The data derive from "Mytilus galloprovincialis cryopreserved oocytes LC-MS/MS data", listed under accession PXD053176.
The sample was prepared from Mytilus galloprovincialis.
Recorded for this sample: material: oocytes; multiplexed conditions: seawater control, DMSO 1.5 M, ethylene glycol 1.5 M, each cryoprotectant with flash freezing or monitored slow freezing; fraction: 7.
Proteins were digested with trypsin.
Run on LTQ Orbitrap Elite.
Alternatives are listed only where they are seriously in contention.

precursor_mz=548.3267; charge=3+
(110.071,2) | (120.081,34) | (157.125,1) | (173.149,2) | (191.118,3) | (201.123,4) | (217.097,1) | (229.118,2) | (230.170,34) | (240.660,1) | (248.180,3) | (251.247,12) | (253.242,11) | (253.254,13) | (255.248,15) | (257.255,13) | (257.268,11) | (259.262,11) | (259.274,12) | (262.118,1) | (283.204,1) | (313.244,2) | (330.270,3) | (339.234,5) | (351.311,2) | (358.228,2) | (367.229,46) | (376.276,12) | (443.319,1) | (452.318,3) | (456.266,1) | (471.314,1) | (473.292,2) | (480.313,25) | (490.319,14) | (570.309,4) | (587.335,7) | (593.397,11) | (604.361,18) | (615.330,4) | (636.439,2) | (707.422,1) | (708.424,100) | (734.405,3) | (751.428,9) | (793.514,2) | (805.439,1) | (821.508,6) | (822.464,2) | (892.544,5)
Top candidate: [TMT6plex]-HILDIAFNNK[TMT6plex] (0.99)
Elemental formula: C70[13C]8H125N17[15N]2O19 | Intensity explained: 72% | Backbone bonds with an ion: 9 of 9 | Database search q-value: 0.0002 | Protein: Vitellogenin domain-containing protein (MGAL_10B060088, A0A8B6F476) | Residues: 2373-2382 | Protein's organism: Mytilus galloprovincialis | Observed mass: 1641.958 Da
Identified fragments:
- b(4), 708.42
- b(1), 367.23
- tag ion, 230.17
- immonium F, 120.08
- b(2), 480.31
- y(3), 604.36
- y(2), 490.32
- y(1), 376.28
- b(3), 593.40
- y(4), 751.43
- y(3)-NH3, 587.34
- b(5), 821.51
- b(6), 892.54
- a(1), 339.23
- internal LD-CO, 201.12
- a(2), 452.32
- y(4)-NH3, 734.41
- a(5), 793.51
- internal LD, 229.12
- immonium H, 110.07
- y(5), 822.46
- y(2)-NH3, 473.29
- y(5)-NH3, 805.44
- internal FN, 262.12
- b(2)^2, 240.66